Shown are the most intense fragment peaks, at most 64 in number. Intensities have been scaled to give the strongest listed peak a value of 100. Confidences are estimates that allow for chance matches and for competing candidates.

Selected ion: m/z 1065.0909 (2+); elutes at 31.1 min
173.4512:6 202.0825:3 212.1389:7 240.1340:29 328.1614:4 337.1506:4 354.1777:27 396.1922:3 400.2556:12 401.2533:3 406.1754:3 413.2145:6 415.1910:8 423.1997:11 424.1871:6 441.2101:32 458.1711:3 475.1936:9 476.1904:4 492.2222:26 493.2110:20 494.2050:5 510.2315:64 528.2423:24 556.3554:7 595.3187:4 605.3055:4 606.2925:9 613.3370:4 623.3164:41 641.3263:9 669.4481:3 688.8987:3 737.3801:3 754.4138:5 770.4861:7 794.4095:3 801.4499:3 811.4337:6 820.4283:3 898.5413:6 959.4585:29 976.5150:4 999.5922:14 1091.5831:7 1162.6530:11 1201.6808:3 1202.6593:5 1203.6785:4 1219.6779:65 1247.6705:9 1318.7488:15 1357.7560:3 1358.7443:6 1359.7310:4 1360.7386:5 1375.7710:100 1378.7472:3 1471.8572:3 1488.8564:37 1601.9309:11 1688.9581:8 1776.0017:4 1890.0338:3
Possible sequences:
  [Delta:H(2)C(2)]-VNNSSLIGVGYTQTLRPGVK	0.85
Theoretical neutral mass: 2128.1641 Da | Matched intensity: 76% | Bond coverage: 15 of 19 | Organism: Mus musculus | Measured neutral mass: 2128.167 Da
Peak labels: 202.0825 is NS internal, 212.1389 is a2, 240.1340 is b2, 337.1506 is b3-NH3, 354.1777 is b3, 400.2556 is y4, 413.2145 is a4, 423.1997 is b4-H2O, 424.1871 is b4-NH3, 441.2101 is b4, 510.2315 is b5-H2O, 528.2423 is b5, 556.3554 is y5, 623.3164 is b6-H2O, 641.3263 is b6, 669.4481 is y6, 737.3801 is b7-NH3, 754.4138 is b7, 770.4861 is y7, 794.4095 is b8-NH3, 811.4337 is b8, 898.5413 is y8, 999.5922 is y9, 1162.6530 is y10, 1201.6808 is y11-H2O, 1202.6593 is y11-NH3, 1219.6779 is y11, 1318.7488 is y12, 1357.7560 is y13-H2O, 1358.7443 is y13-NH3, 1375.7710 is y13, 1488.8564 is y14, 1601.9309 is y15, 1688.9581 is y16, 1776.0017 is y17, 1890.0338 is y18

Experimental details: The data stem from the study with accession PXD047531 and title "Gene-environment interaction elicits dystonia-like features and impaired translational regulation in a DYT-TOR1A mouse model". The sample was prepared from Mus musculus. The sample: material: cerebral cortex; treatment: naive (no nerve injury); fraction: 5. The proteins had been digested by trypsin. Instrument and fragmentation method: Orbitrap Fusion, HCD.